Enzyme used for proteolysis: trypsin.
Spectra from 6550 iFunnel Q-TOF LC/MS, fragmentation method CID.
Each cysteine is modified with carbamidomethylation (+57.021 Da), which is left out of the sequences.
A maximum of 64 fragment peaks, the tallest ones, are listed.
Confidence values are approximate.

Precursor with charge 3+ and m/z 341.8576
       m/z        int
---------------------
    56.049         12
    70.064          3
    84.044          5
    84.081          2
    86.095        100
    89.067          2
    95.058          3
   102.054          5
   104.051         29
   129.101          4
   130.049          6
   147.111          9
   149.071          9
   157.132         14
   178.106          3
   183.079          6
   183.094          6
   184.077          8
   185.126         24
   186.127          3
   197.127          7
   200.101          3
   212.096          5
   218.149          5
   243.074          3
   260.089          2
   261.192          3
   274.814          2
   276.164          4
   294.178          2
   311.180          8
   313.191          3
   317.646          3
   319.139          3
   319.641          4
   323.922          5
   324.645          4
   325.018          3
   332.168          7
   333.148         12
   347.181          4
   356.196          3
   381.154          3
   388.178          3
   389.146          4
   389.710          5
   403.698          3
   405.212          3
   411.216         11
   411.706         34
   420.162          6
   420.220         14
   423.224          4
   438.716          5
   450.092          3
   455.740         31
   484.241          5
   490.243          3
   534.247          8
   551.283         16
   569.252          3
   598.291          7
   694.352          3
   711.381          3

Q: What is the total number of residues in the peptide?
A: 9 residues long.

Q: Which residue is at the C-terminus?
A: That is lysine (K).

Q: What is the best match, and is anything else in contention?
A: LAQLNEHAK
Probability correct: 99%
Could also be: none

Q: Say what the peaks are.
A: E-H2O immonium (84.04) | K-NH3 immonium (84.08) | L/I immonium (86.10) | E immonium (102.05) | y1-H2O (129.10) | y1 (147.11) | a2 (157.13) | y3^2 (178.11) | b2 (185.13) | AQ internal (200.10) | y2 (218.15) | b3 (313.19) | y6^2 (356.20) | y7-H2O^2 (411.22) | y7-NH3^2 (411.71) | y7^2 (420.22) | y8^2 (455.74) | y5 (598.29) | y6-NH3 (694.35) | y6 (711.38)

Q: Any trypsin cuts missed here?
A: None present.